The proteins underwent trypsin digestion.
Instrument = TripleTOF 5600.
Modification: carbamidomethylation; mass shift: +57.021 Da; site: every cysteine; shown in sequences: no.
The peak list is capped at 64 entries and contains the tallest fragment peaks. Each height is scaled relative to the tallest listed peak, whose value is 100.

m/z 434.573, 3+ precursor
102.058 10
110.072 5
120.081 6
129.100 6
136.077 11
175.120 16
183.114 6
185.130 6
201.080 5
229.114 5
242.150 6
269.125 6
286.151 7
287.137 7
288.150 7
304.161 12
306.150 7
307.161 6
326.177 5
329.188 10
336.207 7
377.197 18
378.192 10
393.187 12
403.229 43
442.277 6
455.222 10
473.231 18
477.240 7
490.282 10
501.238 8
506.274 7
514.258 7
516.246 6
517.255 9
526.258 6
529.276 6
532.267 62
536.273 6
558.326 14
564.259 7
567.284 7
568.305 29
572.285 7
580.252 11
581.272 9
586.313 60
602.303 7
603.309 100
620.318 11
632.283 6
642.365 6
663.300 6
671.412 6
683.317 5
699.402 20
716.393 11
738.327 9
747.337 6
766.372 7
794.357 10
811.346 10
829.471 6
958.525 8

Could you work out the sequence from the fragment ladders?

Charge 3+ and m/z 434.573 put the neutral mass of the precursor at 1300.697 Da.

y series (read from the C-terminus; start 19.018, water plus a proton):
y1 175.120: +156.102 = R
y2 304.161: +129.041 = E
y3 403.229: +99.068 = V
y4 532.267: +129.038 = E
y5 603.309: +71.042 = A
y6 716.393: +113.084 = L/I
y7 829.471: +113.078 = L/I
y8 958.525: +129.054 = E
Step from the last y ion to MH+: 343.18 = a gap, not read here

Reading the b ions from the N-terminus, with a proton (1.007) as the start:
b 473.231: +472.224 = a gap, not read here
b 586.313: +113.082 = L/I
b 699.402: +113.089 = L/I

Together the steps give (343.18 Da)ELLAEVER, with each open stretch written as its mass. Read L as L or I.

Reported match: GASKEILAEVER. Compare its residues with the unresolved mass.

343.18 Da is GASK, whose residues add up to 343.186.
The whole peptide comes to 1300.699 Da, against 1300.697 measured.

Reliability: firm, 99%
Labelled peaks:
mz,ion
603.309,y5
532.267,y4
586.313,b6
403.229,y3
568.305,b6-H2O
699.402,b7
473.231,b5
175.120,y1
558.326,a6
304.161,y2
716.393,y6
455.222,b5-H2O
958.525,y8
287.137,y2-NH3
286.151,y2-H2O
514.258,y4-H2O
829.471,y7
671.412,a7
185.130,int(LA)
326.177,b4-H2O